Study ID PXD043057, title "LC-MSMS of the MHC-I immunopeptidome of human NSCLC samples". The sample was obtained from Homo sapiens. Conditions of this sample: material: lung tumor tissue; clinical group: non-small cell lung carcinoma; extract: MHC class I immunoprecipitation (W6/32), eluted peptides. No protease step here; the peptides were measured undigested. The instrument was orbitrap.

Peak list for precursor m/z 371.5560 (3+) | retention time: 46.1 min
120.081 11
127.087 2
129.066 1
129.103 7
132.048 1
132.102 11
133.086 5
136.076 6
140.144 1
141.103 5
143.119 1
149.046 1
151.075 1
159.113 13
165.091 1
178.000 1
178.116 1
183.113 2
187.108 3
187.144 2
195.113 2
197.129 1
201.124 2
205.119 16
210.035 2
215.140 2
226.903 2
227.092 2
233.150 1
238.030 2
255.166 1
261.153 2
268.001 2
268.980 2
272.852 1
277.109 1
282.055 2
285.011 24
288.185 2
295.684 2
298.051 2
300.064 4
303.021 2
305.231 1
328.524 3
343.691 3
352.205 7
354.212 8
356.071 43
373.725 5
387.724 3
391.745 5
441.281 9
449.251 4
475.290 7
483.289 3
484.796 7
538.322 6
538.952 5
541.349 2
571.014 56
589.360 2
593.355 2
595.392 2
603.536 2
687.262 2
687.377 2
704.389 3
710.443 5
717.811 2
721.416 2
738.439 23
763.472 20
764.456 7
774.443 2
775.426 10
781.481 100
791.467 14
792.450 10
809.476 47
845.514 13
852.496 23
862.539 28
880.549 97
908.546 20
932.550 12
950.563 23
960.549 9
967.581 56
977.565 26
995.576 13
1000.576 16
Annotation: 187.108: y2-H2O | 205.119: y2 | 261.153: b4-NH3^2+ | 538.322: b4 | 710.443: a6 | 721.416: b6-NH3 | 738.439: b6 | 781.481: a7 | 791.467: b7-H2O | 792.450: b7-NH3 | 809.476: b7 | 880.549: a8 | 908.546: b8 | 967.581: a9 | 977.565: b9-H2O | 995.576: b9
Shortlist:
#1 QPRRISAVSV (99%)
Calculated monoisotopic mass: 1111.6462 Da
Intensity explained: 48%
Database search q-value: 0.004
Observed mass: 1111.646 Da